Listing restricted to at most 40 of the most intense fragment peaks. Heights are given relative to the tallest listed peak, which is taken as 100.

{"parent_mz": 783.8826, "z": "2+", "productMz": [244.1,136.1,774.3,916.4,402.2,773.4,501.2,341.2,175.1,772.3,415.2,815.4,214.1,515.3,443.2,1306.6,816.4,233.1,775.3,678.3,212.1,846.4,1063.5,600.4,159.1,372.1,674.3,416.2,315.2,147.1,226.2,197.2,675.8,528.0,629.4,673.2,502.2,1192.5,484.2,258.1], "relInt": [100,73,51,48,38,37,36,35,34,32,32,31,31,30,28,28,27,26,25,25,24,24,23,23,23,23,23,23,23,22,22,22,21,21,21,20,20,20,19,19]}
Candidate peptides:
1) YPNEFTWNLSAPK - 99%
Modified residues: none; Molecular formula: C74H103N17O21; Theoretical neutral mass: 1565.7514 Da; Precursor mass error: -0.5 ppm; Cleavages seen: 11 of 12; Protein: GUN4-like (Tery_3036, Q10ZY7); Protein positions: 202-214; Protein's organism: Trichodesmium erythraeum; Order not fixed by the main ion series: Y1-P2
Explained peaks:
147.1: y1
159.1: imm. W
226.2: y2-H2O
233.1: a2
244.1: y2
315.2: y3
402.2: y4
515.3: y5
629.4: y6
815.4: y7
916.4: y8
1063.5: y9
1192.5: y10
1306.6: y11

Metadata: The sample derives from Trichodesmium erythraeum IMS101. Experimental condition: strain: IMS101. Protease: trypsin. Which instrument? Orbitrap Fusion. The fragment scans are low resolution (about ±0.5 m/z).